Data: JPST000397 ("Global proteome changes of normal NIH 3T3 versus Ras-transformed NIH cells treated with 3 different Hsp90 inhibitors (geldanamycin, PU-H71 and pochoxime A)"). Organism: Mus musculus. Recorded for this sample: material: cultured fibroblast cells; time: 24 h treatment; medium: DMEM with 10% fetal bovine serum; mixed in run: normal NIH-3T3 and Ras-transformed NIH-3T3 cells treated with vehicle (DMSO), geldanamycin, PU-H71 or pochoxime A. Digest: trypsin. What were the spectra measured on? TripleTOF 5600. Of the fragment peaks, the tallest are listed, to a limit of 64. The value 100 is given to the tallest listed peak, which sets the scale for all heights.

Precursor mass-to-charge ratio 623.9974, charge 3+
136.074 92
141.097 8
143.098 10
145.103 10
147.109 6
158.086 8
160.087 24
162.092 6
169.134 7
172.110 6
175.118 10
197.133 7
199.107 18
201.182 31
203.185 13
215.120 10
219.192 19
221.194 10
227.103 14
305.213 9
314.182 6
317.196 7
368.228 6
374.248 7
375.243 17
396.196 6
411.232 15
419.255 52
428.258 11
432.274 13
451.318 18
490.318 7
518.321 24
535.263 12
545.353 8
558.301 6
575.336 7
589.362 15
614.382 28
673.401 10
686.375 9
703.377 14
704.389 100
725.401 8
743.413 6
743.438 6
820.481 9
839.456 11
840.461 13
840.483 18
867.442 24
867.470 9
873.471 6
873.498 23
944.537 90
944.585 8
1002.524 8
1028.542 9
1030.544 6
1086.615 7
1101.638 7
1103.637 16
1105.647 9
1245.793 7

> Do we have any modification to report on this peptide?
Yes (an iTRAQ 8-plex tag on the N-terminus and an iTRAQ 8-plex tag on K10).

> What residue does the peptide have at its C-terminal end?
Residue: lysine (K).

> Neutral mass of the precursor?
1868.970 Da, obtained as 3 × (m/z − 1.00728).

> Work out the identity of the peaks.
- 451.318: y1
- 614.382: y2
- 840.483: y4
- 419.255: b1
- 518.321: b2
- 589.362: b3
- 704.389: b4
- 867.442: b5
- 686.375: b4-18
- 839.456: a5
- 136.074: Y immonium
- 305.213: tag ion

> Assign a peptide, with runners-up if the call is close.
(itraq8)-NVADYYPEYK(itraq8)
ID confidence: near certain, 99%
Lower-ranked matches: -

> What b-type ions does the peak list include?
b1, b2, b3, b4 and b5.

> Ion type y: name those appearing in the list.
y1, y2 and y4.

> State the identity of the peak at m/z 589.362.
m/z 589.362 represents b3, namely the first 3 residues (NVA), charge 1+.